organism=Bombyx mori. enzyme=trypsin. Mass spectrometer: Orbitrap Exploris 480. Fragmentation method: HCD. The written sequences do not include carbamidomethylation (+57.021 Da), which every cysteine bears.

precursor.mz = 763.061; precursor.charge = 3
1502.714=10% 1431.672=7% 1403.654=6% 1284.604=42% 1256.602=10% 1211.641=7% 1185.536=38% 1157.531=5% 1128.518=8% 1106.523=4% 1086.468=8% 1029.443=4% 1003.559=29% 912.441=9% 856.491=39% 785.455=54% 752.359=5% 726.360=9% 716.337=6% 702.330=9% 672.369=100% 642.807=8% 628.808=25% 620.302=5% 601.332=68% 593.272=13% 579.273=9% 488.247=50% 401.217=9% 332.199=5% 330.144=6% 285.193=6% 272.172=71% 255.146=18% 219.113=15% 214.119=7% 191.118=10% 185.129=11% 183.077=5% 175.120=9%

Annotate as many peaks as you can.
175.120: y1 | 185.129: AL internal | 191.118: FA-CO internal | 214.119: b3 | 219.113: FA internal | 255.146: y2-NH3 | 272.172: y2 | 332.199: FAL internal | 401.217: y3 | 488.247: y4 | 593.272: b11 2+ | 601.332: y5 | 642.807: b12 2+ | 672.369: y6 | 716.337: b13 2+ | 726.360: b7 | 785.455: y7 | 856.491: y8 | 912.441: b8 | 1003.559: y9 | 1128.518: b10 | 1185.536: b11 | 1256.602: a12 | 1284.604: b12 | 1431.672: b13 | 1502.714: b14

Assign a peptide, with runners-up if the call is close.
VGGVEFHWTDGVFALALSEPR
Match confidence: 90%
Lower-ranked matches: none found

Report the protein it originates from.
Yellow-c (693001, Q2HZG4), residues 236 to 256; number of other genes with the same peptide: 1.

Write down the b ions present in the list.
b3, b7, b8, b10, b11, b12, b13 and b14.

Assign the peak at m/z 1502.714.
Ion: b14. m/z: 1502.714. Corresponds to the first 14 residues (VGGVEFHWTDGVFA), charge 1+.